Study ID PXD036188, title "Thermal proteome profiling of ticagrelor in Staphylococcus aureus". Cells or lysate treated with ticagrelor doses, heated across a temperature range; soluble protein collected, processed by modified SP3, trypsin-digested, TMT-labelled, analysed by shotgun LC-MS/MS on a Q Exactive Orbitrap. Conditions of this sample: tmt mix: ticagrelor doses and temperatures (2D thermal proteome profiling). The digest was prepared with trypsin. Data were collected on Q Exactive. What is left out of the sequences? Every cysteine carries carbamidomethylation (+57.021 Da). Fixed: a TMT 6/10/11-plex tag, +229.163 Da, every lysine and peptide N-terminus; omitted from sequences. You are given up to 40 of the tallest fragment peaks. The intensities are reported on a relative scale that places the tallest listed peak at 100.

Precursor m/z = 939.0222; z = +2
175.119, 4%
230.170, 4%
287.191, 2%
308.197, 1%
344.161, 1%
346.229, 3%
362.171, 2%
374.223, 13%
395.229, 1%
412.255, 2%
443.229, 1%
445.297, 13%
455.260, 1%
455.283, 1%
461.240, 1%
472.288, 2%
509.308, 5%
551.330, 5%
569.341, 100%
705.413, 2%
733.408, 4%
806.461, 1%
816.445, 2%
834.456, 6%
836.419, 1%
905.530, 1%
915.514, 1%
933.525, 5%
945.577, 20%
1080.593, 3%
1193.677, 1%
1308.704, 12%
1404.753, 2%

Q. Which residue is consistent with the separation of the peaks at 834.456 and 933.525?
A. The gap comes to 99.069. The residue that fits is valine (V), residue mass 99.068.

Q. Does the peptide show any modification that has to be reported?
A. Negative.

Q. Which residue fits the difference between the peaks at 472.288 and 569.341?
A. The gap is 97.053, which matches proline (P), residue mass 97.053.

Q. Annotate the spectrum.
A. 175.119 is y1+ | 230.170 is cleaved tag | 287.191 is b1+ | 308.197 is internal-PPL | 344.161 is internal-PYT-H2O | 346.229 is a2+ | 362.171 is internal-PYT | 374.223 is b2+ | 395.229 is internal-PPLS | 445.297 is a3+ | 455.260 is y4-NH3+ | 455.283 is b3-H2O+ | 461.240 is internal-VPYT | 472.288 is y4+ | 551.330 is y5-H2O+ | 569.341 is y5+ | 705.413 is a5+ | 733.408 is b5+ | 806.461 is a6+ | 816.445 is b6-H2O+ | 834.456 is b6+ | 905.530 is a7+ | 915.514 is b7-H2O+ | 933.525 is b7+ | 1080.593 is b8+ | 1193.677 is b9+ | 1308.704 is b10+ | 1404.753 is y12+

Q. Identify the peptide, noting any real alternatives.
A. GSVPYTVFIDPPLSR, 0.99

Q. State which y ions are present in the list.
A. y1, y4, y5 and y12.

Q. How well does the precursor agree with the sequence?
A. Computed m/z 939.0221, giving +0.1 ppm error.